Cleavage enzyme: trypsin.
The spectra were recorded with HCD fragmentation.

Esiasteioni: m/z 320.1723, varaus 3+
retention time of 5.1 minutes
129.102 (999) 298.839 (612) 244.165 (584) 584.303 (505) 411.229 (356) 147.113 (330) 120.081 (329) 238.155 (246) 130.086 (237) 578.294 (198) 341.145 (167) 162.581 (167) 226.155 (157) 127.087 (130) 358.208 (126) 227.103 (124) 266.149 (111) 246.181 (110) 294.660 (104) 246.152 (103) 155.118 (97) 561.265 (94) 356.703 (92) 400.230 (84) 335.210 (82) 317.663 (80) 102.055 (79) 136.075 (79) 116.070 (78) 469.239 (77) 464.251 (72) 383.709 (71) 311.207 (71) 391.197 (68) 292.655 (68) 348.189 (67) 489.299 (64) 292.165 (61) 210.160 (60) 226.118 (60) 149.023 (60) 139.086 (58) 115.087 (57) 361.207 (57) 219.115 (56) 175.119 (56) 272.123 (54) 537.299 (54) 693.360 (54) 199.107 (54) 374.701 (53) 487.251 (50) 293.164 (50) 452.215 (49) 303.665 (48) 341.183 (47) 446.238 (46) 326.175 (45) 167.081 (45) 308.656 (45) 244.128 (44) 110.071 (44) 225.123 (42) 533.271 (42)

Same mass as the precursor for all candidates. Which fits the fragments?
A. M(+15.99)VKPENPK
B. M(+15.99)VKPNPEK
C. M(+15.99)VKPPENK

Best fit: A
The b and y ion matches total 8 for A, 6 for B and 6 for C.

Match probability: 0.99
Identified fragments:
ion	m/z
immonium E	102.055
y1-H2O	129.102
y1-NH3	130.086
y1	147.113
a2	219.115
y2-H2O	226.155
y4^2+	244.128
y2	244.165
y5^2+	292.655
p-CH4SO^3+	298.839
b3-CH4SO	311.207
int PEN	341.145
y3-NH3	341.183
y6-NH3^2+	348.189
y6^2+	356.703
y3	358.208
y4-H2O	469.239
y4	487.251
b5-CH4SO	537.299
y5	584.303